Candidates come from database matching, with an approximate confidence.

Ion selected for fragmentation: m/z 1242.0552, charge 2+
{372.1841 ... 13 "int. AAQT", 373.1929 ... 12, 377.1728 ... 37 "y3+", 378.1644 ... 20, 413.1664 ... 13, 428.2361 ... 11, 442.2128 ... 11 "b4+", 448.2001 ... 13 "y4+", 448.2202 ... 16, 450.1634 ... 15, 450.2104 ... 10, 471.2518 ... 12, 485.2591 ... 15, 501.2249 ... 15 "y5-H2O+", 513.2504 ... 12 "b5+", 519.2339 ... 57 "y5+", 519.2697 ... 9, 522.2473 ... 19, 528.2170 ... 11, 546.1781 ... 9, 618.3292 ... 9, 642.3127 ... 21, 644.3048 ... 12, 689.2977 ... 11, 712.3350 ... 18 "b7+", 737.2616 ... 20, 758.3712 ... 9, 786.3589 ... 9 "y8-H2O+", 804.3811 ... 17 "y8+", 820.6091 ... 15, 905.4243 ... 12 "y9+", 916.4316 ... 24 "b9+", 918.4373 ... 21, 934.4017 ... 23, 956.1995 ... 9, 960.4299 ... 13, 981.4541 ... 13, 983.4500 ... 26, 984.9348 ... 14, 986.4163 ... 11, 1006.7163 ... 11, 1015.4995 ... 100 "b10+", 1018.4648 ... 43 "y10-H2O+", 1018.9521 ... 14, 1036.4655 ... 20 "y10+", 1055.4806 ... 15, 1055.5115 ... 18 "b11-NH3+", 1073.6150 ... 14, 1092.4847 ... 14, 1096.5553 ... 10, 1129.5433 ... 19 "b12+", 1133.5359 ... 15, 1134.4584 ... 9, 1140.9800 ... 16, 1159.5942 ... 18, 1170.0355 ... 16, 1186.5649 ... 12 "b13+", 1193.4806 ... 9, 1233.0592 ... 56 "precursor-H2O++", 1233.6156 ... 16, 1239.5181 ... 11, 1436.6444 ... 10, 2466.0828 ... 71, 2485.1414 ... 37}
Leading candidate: AIPC[+57.0215]AQAGFVGGGC[+57.0215]TMTDAVAAQTE, probability 99%
Calculated mass: 2482.0927 Da
Mass error: +1.3 ppm
Intensity explained: 42%
Bond coverage: 13 of 24
Source protein: Uncharacterized protein (CCNA_00398, A0A0H3C6R0)
Location: 269-293
Organism: Caulobacter vibrioides
Precursor neutral mass: 2482.096 Da

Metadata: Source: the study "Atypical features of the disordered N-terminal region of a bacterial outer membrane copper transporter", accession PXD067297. Source organism: Caulobacter vibrioides NA1000. Conditions of this sample: strain: NA1000; medium: PYE. Proteins were subjected to digestion with trypsin. Instrument used: timsTOF Pro.